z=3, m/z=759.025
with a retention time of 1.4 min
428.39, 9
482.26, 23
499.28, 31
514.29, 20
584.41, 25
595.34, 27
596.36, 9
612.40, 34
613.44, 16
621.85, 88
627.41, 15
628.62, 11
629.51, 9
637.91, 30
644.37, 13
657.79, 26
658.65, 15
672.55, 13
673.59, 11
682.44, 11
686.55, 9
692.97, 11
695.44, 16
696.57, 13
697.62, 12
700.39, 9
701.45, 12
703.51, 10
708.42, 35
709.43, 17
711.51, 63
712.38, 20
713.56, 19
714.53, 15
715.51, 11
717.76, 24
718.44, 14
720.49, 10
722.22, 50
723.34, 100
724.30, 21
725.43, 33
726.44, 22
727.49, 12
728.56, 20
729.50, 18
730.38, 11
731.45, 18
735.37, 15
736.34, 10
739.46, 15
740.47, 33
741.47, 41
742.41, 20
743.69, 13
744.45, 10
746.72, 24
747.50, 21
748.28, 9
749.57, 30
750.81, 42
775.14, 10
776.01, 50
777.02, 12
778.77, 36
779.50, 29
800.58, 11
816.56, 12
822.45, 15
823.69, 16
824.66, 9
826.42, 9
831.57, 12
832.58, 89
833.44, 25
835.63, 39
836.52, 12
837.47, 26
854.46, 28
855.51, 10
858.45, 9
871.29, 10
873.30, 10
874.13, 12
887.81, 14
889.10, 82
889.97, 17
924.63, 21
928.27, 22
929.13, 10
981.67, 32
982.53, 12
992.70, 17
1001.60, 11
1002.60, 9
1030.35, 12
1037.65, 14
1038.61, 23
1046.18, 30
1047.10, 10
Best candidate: ALENALLEFPGC(+57.02)AM(+31.99)VISHDR
Confidence: 75%
Close rivals: something unlisted (25%)
Measured neutral mass: 2274.053 Da
Explained peaks: {"y4": 514.29, "y5": 627.41, "y6": 726.44, "y11^2": 637.91, "y12^2": 711.51, "y13^2": 776.01, "y14^2": 832.58, "y15^2": 889.10, "y16^2": 924.63, "y17^2": 981.67, "y18^2": 1046.18, "b5": 499.28, "b6": 612.40, "b7": 725.43, "b8": 854.46, "b9": 1001.60, "b5-NH3": 482.26, "b6-NH3": 595.34, "b8-NH3": 837.47, "b7-NH3 or y6-H2O": 708.42, "b6-NH3 M+1": 596.36, "b6 M+1": 613.44, "y6 M+1": 727.49, "b8 M+1": 855.51}

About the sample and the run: Protein digestion was performed with trypsin. Measurements were performed with LTQ Orbitrap Velos as the instrument. Expect fragment mass errors of up to 0.5 m/z.